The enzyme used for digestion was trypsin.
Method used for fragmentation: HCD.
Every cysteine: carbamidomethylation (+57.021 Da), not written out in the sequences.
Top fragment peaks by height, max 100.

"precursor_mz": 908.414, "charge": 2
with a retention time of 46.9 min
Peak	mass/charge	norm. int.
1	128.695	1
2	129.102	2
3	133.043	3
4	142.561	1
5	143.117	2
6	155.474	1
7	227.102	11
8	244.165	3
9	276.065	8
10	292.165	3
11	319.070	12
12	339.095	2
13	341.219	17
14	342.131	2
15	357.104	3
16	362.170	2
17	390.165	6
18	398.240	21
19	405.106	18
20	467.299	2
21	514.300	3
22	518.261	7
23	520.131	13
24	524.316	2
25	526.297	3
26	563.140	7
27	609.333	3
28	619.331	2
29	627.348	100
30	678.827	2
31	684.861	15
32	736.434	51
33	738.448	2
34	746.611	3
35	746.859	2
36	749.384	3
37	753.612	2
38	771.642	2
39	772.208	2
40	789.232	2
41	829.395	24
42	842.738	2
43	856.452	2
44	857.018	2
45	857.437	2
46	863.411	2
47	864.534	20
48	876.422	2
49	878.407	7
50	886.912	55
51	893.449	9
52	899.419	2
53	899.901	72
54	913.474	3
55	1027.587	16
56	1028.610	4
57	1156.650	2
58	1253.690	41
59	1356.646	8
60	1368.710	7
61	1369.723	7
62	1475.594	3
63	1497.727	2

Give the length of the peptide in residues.
It contains 15 residues.

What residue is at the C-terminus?
Lysine [K].

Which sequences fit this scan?
1. [+43.0058]-DCEDPEYKPLQGPPK	almost certain

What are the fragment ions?
627.348 (y11^2), 899.901 (parent-NH3^2), 736.434 (y7), 1253.690 (y11), 829.395 (y14^2), 398.240 (y4), 864.534 (y8), 405.106 (internal-CED), 341.219 (y3), 1027.587 (y9), 684.861 (y12^2), 319.070 (b2), 227.102 (internal-PE), 1369.723 (y12 M+1), 1368.710 (y12), 518.261 (internal-PEYK), 563.140 (b4), 390.165 (internal-PEY), 749.384 (y13^2), 133.043 (C(cam) immonium), 526.297 (y5), 244.165 (y2), 292.165 (internal-YK), 514.300 (y9^2), 789.232 (b6), 342.131 (internal-EDP), 467.299 (internal-KPLQ), 129.102 (y1-H2O)

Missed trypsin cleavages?
None were missed.

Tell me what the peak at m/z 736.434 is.
m/z 736.434 is assigned as y7, that is, the last 7 residues (PLQGPPK), charge 1+.